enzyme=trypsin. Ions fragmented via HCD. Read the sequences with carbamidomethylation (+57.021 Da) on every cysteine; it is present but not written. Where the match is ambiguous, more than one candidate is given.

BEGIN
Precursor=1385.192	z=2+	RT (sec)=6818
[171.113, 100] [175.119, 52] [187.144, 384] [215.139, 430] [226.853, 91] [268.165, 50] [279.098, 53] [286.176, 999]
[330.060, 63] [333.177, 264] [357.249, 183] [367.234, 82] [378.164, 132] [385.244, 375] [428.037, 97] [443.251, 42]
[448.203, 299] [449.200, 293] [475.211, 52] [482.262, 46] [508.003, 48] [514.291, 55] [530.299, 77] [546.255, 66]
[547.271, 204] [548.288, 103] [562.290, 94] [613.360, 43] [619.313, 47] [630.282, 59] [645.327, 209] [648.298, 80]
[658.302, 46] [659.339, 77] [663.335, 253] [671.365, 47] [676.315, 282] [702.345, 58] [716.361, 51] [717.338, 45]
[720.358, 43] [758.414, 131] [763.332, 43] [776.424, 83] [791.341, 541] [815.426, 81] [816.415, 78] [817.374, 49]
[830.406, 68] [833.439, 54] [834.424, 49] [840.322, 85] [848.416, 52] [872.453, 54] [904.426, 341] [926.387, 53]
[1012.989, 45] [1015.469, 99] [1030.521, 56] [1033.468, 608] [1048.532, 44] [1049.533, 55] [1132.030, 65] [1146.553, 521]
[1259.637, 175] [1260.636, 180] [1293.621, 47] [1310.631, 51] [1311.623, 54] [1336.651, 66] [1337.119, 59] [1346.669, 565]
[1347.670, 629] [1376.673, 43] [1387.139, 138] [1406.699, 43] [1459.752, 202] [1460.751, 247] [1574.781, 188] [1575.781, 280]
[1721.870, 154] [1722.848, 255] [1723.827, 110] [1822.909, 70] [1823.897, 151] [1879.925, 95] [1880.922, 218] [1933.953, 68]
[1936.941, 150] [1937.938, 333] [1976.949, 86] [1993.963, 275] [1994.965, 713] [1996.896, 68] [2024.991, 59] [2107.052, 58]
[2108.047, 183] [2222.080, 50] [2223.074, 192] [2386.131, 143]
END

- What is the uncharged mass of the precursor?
  From (m/z − 1.00728) × 2 we get 2768.369 Da.

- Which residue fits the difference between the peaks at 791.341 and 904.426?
  Gap 113.085: leucine or isoleucine (L/I), residue mass 113.084.

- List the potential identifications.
  TIAVYDLGGGTFDISIIEIDEVDGEK 99%

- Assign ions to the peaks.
  int AV (171.113), a2+ (187.144), b2+ (215.139), b3-H2O+ (268.165), int YD (279.098), b3+ (286.176), y3+ (333.177), a4+ (357.249), b4-H2O+ (367.234), int VYD (378.164), b4+ (385.244), int SIIE (443.251), y4+ (448.203), int AVYD (449.200), b5-H2O+ (530.299), y5+ (547.271), b6-H2O+ (645.327), y6-H2O+ (658.302), b6+ (663.335), y6+ (676.315), b7-H2O+ (758.414), b7+ (776.424), y7+ (791.341), b8-H2O+ (815.426), b8+ (833.439), b9-H2O+ (872.453), y8+ (904.426), b11-H2O+ (1030.521), y9+ (1033.468), b11+ (1048.532), b11+ isotope (1049.533), y10+ (1146.553), y11+ (1259.637), y11+ isotope (1260.636), b13+ (1310.631), b13+ isotope (1311.623), y12+ (1346.669), y12+ isotope (1347.670), parent-NH3++ (1376.673), y13+ (1459.752), y13+ isotope (1460.751), y14+ (1574.781), y14+ isotope (1575.781), y16+ (1822.909), y16+ isotope (1823.897), y17+ (1879.925), y18+ (1936.941), y18+ isotope (1937.938), y19-NH3+ (1976.949), y19+ (1993.963), y20+ (2107.052), y21+ (2222.080)

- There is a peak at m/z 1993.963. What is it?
  That peak, m/z 1993.963, is y19+: the last 19 residues (GGGTFDISIIEIDEVDGEK), charge 1+.

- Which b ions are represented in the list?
  b2, b3, b4, b6, b7, b8, b11 and b13.

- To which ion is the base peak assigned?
  The ion at m/z 286.176 is b3+, corresponding to the first 3 residues (TIA), charge 1+.